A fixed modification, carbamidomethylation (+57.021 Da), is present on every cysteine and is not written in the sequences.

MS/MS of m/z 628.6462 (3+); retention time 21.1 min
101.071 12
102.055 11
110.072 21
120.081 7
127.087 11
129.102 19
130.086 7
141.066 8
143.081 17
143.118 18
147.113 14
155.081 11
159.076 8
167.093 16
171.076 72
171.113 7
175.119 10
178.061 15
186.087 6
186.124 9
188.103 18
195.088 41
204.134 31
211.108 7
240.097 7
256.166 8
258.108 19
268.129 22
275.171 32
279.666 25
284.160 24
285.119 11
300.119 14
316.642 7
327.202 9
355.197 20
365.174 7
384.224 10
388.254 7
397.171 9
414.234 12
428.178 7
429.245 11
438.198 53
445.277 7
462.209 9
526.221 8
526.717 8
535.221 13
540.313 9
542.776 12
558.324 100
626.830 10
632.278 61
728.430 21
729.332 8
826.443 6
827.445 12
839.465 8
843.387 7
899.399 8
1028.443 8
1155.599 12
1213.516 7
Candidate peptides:
1) GHP[Oxidation]GPP[Oxidation]GPP[Oxidation]GEQGLP[Oxidation]GLAGK | 70%
2) none of these | 30%
Measured neutral mass: 1882.917 Da
Peak assignments: y1 at 147.113 | y2 at 204.134 | y3 at 275.171 | y4 at 388.254 | y5 at 445.277 | y6 at 558.324 | y6^2+ at 279.666 | y8 at 728.430 | y12 at 1155.599 | y13^2+ at 626.830 | b2 at 195.088 | b5 at 462.209 | b7 at 632.278 | b7^2+ at 316.642 | b8 at 729.332 | b10 at 899.399 | b11 at 1028.443 | b13 at 1213.516 | y1-H2O at 129.102 | y1-NH3 at 130.086 | y2-H2O at 186.124 | y9-NH3 at 839.465 | a2 at 167.093 | internal GP-CO at 127.087 | internal P[Oxidation]G-CO at 143.081 | internal GL-CO at 143.118 | internal GP at 155.081 | internal P[Oxidation]G at 171.076 | internal GL at 171.113 | internal QG at 186.087 | internal PP[Oxidation] at 211.108 | internal EQ-H2O at 240.097 | internal EQ at 258.108 | internal P[Oxidation]GP at 268.129 | internal GLP[Oxidation] at 284.160 | internal P[Oxidation]GE at 300.119 | internal P[Oxidation]GLA at 355.197 | internal PP[Oxidation]GE at 397.171 | internal P[Oxidation]GEQ at 428.178 | internal P[Oxidation]GPP[Oxidation]G at 438.198 | immonium Q at 101.071 | immonium E at 102.055 | immonium H at 110.072

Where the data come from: The biological source of the sample is Homo sapiens. The digest was prepared with trypsin. Spectrometer: Q Exactive.